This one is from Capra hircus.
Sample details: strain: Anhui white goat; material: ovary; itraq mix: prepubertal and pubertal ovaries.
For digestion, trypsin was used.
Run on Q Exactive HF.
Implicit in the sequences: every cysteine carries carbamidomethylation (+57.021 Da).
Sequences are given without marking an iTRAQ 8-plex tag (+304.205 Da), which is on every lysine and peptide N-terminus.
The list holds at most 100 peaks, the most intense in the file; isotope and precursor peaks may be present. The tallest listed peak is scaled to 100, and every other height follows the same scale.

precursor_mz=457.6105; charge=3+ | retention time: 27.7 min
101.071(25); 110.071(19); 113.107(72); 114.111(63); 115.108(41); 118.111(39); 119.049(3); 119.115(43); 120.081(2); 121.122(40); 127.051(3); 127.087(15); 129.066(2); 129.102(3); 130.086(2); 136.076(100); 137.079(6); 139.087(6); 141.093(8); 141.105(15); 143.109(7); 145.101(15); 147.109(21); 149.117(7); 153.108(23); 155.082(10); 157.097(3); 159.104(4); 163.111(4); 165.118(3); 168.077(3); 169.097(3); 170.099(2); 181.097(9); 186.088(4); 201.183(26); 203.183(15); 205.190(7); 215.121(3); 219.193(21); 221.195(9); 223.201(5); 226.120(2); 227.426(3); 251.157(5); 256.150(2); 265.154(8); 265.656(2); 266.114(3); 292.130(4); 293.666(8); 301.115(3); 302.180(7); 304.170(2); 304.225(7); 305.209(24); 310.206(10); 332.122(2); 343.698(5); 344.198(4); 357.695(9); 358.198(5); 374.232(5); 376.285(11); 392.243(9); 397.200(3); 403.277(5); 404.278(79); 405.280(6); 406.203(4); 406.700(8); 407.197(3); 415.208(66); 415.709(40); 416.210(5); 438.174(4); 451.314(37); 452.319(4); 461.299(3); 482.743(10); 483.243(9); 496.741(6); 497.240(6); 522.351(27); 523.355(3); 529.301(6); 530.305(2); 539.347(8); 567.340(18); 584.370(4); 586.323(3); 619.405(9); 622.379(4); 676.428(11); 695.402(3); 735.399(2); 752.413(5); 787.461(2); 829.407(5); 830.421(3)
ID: VYQGPAK (99%)
Formula: C49[13C]14H103N15[15N]2O16
Theoretical neutral mass: 1369.8179 Da
Precursor mass error: -6.0 ppm
Explained intensity: 54%
Cleavages seen: 6 of 6
Precursor neutral mass: 1369.810 Da
What each peak is: Q immonium 101.071 | reporter ion 113.107 | reporter ion 114.111 | reporter ion 115.108 | reporter ion 118.111 | reporter ion 119.115 | reporter ion 121.122 | Y immonium 136.076 | Y immonium 13C 137.079 | tag ion 305.209 | y3++ 310.206 | a1 376.285 | b1 404.278 | b1 13C 405.280 | y1 451.314 | y1 13C 452.319 | y2 522.351 | y2 13C 523.355 | a2 539.347 | b2 567.340 | y3 619.405 | y4 676.428 | b3 695.402 | b4-NH3 735.399 | b4 752.413 | y5-NH3 787.461